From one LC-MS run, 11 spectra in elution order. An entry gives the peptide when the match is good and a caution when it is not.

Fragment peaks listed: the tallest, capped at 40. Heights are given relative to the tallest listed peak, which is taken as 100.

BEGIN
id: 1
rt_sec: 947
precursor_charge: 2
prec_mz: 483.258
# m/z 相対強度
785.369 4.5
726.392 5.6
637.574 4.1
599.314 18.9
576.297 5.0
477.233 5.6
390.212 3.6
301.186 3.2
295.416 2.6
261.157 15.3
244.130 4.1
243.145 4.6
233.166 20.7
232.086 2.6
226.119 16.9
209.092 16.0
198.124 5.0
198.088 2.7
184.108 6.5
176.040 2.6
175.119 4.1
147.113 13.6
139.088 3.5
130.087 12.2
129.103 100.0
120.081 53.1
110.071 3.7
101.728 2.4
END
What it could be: {"NKFVSENK": 0.90}
Chemical formula: C42H68N12O14; Order not shown by the fragments: N1-K2, S5-E6
Annotation: immonium F (120.081); y1-H2O (129.103); y1-NH3 (130.087); y1 (147.113); b2-NH3 (226.119); b2 (243.145); y2-NH3 (244.130); y2 (261.157); b3 (390.212); y4 (477.233); y5 (576.297)

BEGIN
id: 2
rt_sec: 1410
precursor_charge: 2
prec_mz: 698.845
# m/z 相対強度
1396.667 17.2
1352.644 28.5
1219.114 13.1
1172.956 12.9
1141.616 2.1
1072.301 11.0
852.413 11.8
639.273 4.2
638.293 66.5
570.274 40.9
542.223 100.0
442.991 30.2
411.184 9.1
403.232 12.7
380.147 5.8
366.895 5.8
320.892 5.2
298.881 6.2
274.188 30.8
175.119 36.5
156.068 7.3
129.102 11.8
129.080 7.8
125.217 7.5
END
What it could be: none found

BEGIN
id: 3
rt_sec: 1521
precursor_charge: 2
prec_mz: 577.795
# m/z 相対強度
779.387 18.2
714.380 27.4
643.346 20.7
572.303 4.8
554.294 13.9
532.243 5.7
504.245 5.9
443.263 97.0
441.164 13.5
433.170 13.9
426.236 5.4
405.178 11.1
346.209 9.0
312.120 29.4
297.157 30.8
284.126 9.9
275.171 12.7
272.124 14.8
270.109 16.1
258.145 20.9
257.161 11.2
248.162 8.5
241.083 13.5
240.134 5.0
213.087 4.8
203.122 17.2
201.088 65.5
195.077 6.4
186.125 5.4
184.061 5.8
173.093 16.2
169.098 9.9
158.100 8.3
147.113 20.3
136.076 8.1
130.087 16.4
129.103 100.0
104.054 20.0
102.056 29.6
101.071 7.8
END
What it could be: unknown

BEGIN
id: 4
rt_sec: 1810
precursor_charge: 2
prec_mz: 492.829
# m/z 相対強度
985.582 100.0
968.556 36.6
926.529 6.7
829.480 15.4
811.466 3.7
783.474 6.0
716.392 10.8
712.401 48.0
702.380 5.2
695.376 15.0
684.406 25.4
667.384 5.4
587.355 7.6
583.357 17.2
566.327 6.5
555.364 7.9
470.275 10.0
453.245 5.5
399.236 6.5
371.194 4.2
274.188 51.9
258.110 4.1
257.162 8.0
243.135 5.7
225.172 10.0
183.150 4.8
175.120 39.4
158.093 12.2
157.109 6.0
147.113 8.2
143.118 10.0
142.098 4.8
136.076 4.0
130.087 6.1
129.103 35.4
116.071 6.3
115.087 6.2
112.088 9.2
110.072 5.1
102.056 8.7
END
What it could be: no reliable match
A peptide near this m/z would explain some peaks: RLEALEVR, charge 2, m/z 493.30; its peaks: y1 (175.120); y2 (274.188); b3 (399.236); b4 (470.275); b5 (583.357); y5 (587.355); b6 (712.401); y6 (716.392); b7 (811.466); y7 (829.480)

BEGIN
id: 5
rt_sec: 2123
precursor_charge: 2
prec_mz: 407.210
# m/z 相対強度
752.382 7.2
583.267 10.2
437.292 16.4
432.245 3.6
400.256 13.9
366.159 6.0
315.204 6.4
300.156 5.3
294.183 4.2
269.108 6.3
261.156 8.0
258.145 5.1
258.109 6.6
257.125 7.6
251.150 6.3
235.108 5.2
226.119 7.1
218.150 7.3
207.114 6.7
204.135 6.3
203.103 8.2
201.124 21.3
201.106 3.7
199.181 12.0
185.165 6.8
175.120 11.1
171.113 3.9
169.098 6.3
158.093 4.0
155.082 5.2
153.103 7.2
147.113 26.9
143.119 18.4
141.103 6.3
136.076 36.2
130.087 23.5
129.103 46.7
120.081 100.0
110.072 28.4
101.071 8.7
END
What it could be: not identified

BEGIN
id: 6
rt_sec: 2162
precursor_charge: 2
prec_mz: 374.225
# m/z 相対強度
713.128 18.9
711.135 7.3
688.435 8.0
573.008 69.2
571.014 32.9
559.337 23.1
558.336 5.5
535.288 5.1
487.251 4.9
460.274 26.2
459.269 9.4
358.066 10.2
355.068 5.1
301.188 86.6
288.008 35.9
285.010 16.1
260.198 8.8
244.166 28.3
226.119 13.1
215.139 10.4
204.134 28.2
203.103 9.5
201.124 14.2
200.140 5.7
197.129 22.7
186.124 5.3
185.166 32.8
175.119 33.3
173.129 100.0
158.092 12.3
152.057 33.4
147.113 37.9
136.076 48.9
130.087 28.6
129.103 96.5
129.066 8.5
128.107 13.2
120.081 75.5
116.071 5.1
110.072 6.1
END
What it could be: {"VISFPGK": 0.70}
Annotation: immonium F (120.081); y1-H2O (129.103); y1-NH3 (130.087); y1 (147.113); a2 (185.166); y2-H2O (186.124); y2 (204.134); y3 (301.188); y5 (535.288)

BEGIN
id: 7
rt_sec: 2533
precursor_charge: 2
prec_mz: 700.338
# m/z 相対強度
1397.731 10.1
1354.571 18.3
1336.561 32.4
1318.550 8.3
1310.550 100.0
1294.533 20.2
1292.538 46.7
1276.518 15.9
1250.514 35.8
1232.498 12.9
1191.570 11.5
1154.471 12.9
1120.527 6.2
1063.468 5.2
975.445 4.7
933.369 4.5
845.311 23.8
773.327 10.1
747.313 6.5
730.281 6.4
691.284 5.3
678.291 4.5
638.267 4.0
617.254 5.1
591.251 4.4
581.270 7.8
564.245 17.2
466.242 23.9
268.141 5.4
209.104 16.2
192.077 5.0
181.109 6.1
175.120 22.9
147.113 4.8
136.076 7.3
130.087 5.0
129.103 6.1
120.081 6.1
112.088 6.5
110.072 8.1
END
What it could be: no reliable match

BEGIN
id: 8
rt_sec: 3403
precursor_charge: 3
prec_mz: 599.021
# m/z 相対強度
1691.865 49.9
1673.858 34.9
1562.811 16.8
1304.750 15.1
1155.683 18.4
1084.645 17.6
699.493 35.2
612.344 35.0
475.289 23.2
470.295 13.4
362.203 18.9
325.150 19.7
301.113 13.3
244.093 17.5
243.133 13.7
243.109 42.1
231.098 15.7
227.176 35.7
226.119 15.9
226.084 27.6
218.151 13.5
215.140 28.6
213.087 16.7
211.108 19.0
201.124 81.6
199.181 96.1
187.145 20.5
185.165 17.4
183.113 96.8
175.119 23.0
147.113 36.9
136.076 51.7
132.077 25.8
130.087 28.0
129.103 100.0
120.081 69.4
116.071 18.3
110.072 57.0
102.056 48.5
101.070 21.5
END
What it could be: unassigned
A peptide near this m/z would explain some peaks: EVNQLIEEETNKVLHHLNTK, charge 4, m/z 597.82; its peaks: y1 (147.113); y3 (362.203); y4 (475.289); y5 (612.344); y11 (1304.750); y14 (1691.865)

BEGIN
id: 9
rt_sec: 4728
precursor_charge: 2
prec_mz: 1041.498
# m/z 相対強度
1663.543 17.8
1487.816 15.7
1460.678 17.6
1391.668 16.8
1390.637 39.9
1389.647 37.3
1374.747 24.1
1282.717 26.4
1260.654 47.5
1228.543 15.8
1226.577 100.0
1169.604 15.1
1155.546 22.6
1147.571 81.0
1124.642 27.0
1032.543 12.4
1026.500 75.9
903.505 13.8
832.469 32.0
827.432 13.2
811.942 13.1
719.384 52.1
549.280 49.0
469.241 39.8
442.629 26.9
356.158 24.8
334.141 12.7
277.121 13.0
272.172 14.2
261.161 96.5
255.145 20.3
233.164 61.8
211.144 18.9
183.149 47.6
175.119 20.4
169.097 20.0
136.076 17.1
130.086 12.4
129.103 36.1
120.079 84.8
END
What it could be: none found
A peptide near this m/z would explain some peaks: FLVFDAYAEGNSMLTTFR, charge 2, m/z 1041.51; its peaks: y1 (175.119); b2 (261.161); y9 (1026.500); y10 (1155.546); y11 (1226.577); y12 (1389.647); y13 (1460.678)

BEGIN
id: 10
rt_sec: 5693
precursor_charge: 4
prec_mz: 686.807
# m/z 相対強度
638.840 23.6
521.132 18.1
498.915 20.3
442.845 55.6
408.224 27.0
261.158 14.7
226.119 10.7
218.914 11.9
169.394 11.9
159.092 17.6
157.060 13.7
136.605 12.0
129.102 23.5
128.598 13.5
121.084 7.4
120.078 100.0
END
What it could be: no confident match

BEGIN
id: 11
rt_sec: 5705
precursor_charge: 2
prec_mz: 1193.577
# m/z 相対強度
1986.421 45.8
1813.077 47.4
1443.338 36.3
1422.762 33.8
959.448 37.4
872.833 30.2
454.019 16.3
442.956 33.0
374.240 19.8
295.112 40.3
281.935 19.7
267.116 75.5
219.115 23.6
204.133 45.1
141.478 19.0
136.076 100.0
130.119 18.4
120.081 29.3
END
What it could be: {"YMFSGIYTVDAFEM(+15.99)IVEGLGK": 0.60}
Annotation: immonium F (120.081); immonium Y (136.076); y2 (204.133); internal AF (219.115); a2 (267.116); b2 (295.112); y4 (374.240)

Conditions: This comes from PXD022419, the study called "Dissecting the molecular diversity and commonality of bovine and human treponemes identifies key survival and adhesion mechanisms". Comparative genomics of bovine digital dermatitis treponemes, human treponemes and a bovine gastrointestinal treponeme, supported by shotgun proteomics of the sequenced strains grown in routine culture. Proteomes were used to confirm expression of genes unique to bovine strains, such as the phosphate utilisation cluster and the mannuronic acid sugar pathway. Conditions of this sample: material: cell pellet. The digesting enzyme was trypsin. For these measurements the instrument was Q Exactive.